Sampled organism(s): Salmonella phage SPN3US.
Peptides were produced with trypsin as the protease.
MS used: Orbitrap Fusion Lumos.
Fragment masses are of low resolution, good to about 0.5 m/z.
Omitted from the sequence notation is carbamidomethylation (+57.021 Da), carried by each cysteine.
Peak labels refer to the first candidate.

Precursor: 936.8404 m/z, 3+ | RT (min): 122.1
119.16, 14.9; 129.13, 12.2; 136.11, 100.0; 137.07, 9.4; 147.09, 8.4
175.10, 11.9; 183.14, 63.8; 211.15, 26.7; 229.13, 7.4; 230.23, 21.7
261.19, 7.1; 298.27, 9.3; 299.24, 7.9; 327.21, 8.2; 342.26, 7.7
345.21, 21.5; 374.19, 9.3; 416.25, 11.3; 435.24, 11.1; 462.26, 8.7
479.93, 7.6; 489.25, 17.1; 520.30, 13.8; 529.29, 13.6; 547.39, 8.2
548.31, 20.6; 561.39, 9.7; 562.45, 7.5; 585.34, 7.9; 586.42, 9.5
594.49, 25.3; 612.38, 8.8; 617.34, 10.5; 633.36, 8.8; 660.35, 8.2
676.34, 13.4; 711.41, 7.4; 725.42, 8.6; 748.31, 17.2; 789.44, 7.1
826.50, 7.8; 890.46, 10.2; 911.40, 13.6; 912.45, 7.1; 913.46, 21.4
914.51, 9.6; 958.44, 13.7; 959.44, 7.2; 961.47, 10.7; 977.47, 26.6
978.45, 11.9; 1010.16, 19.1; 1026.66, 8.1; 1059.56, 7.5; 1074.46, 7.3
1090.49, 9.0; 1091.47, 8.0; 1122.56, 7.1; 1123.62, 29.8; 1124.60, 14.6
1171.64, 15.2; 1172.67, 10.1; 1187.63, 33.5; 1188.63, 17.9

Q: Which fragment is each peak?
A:
136.11,imm Y
175.10,y1
327.21,y3-H2O
345.21,y3
416.25,y4
435.24,b4
489.25,y9²⁺
520.30,a5
529.29,y5
548.31,b5
594.49,y11²⁺
676.34,y6
711.41,b6
789.44,y7
826.50,b7
890.46,y8
977.47,y9
978.45,y9 13C
1090.49,y10
1187.63,y11
1188.63,y11 13C

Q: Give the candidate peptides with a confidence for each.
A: (-17.03)-QLLPIYDKPMIYYPLSTLM(+15.99)LAGIR (confident)

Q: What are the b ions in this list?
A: b4, b5, b6 and b7.

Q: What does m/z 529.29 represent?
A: Peak at m/z 529.29, assigned y5: the last 5 residues (LAGIR), charge 1+.

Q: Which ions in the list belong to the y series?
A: y1, y3, y4, y5, y6, y7, y8, y9, y10 and y11.